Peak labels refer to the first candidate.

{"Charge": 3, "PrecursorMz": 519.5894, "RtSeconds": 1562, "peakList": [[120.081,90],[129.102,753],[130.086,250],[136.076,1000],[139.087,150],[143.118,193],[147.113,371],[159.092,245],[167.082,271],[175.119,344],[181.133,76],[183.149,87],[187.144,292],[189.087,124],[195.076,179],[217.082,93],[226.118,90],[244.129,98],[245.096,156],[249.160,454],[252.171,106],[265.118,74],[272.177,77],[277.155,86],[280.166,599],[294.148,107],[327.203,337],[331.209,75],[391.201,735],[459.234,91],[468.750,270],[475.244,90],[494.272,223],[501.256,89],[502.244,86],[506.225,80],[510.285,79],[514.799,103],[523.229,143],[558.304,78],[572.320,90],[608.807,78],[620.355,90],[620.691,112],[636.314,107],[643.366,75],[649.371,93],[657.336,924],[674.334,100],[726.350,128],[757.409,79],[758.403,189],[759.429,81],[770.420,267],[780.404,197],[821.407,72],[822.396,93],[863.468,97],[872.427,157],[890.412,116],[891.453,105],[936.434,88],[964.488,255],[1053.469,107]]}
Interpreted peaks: 129.102: y1-H2O, 130.086: y1-NH3, 136.076: imm. Y, 147.113: y1, 249.160: a2, 277.155: b2, 294.148: y2, 327.203: y3-CH4SO, 391.201: y3, 506.225: y4, 757.409: y7-CH4SO, 821.407: y7, 936.434: y8
Peptide: IYTDKDTTLDPM(+15.99)K (99%)
Modifications: oxidation on M12; Chemical formula: C67H109N15O25S; Mass error: +1.5 ppm; Explained intensity: 35%; Backbone bonds with an ion: 7 of 12; Measured neutral mass: 1555.746 Da; Residues whose order the peaks leave open: I1-Y2, T3-K5, T7-L9

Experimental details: Proteolysis: trypsin. Run on Orbitrap Exploris 480, fragmented with HCD.